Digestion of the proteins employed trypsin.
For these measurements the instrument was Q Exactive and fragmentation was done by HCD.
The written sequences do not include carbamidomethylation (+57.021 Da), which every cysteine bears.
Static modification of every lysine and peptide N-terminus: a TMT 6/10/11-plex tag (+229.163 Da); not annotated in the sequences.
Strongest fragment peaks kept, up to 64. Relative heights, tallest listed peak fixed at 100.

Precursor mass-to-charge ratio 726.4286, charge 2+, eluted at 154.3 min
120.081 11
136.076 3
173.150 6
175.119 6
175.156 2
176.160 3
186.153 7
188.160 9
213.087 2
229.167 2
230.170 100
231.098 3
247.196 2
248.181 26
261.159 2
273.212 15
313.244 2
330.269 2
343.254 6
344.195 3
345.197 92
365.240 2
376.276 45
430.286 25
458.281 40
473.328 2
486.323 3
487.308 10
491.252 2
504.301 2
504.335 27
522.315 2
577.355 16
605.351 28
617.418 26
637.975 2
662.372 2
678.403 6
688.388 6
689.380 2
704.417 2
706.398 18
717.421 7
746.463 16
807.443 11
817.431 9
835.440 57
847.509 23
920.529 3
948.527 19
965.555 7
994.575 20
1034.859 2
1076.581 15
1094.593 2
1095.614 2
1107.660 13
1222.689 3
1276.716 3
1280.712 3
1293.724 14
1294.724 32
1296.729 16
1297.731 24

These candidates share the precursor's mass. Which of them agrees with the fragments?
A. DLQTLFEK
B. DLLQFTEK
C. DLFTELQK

Choice C, DLFTELQK. b and y ions matched to peaks: 6 for A, 6 for B and 14 for C.

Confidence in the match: confident
Assigned peaks: 376.276 = y(1) | 504.335 = y(2) | 617.418 = y(3) | 746.463 = y(4) | 847.509 = y(5) | 994.575 = y(6) | 1107.660 = y(7) | 345.197 = b(1) | 458.281 = b(2) | 605.351 = b(3) | 706.398 = b(4) | 835.440 = b(5) | 948.527 = b(6) | 1076.581 = b(7) | 486.323 = y(2)-18 | 487.308 = y(2)-17 | 688.388 = b(4)-18 | 817.431 = b(5)-18 | 430.286 = a(2) | 577.355 = a(3) | 678.403 = a(4) | 807.443 = a(5) | 920.529 = a(6) | 717.421 = parent-18^2+ | 213.087 = int(TE-18) | 231.098 = int(TE) | 261.159 = int(LF) | 491.252 = int(LFTE) | 120.081 = Imm-F | 230.170 = cleaved tag